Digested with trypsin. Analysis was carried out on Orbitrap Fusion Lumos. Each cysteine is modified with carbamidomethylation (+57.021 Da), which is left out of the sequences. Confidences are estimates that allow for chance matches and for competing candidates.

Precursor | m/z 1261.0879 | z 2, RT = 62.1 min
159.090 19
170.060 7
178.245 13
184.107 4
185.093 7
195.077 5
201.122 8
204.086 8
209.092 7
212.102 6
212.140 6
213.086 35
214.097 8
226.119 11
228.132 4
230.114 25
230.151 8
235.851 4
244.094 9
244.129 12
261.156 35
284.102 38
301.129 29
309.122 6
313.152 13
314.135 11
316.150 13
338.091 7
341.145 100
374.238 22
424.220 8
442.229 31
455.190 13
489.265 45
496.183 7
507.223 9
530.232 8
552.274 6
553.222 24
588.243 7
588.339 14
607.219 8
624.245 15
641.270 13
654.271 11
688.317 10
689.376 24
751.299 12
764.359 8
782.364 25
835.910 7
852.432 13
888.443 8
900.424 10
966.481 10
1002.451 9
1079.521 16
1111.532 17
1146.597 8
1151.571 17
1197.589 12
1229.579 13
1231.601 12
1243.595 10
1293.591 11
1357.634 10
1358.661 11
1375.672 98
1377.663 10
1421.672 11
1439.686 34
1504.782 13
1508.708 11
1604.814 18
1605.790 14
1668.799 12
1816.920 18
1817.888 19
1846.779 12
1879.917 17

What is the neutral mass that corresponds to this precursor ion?
Applying (m/z − 1.00728) × 2 yields 2520.161 Da.

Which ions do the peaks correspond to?
261.156 is y2; 374.238 is y3; 489.265 is y4; 588.339 is y5; 689.376 is y6; 852.432 is y7; 966.481 is y8; 1439.686 is y12; 1668.799 is y14; 301.129 is b2; 641.270 is b5; 244.129 is y2-NH3; 1375.672 is y12-CH4SO; 1421.672 is y12-H2O; 1604.814 is y14-CH4SO; 284.102 is b2-NH3; 496.183 is b4-NH3; 624.245 is b5-NH3; 314.135 is int PDT; 316.150 is int TVD; 341.145 is int PDQ; 442.229 is int PDTK; 455.190 is int NPDQ; 553.222 is int PDQPD; 588.243 is int PTM(+15.99)QN; 654.271 is int PDQPDT; 159.090 is imm(W)

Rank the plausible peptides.
WNPDQPDTKPTM(+15.99)QNYTVDLNK (0.99)

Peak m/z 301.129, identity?
The peak at m/z 301.129 is b2: the first 2 residues (WN), charge 1+.

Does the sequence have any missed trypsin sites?
Missed sites: 0.